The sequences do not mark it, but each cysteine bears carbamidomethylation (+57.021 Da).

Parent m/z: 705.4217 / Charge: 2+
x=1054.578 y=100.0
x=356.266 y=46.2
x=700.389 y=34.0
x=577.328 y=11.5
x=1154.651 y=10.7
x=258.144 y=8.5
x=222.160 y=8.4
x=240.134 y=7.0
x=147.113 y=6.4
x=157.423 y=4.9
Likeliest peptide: KKVPEKPEVVEK - 90%
Modifications: none
Molecular formula: C64H112N16O19
Explained intensity: 87%
Bonds covered: 4 of 11
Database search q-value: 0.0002
Stretches of unproven order: P4-K6, P7-E11
Ions assigned: 147.113 is y(1); 700.389 is y(6); 1054.578 is y(9); 577.328 is y(10) 2+; 356.266 is b(3); 258.144 is y(2)-H2O

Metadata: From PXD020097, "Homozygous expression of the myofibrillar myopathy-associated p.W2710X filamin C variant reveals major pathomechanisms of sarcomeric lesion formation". The sample was prepared from Mus musculus. Recorded for this sample: material: soleus muscle fiber sarcoplasm, laser-microdissected; extract: tryptic digest. Protein digestion was performed with trypsin. MS used: Q Exactive.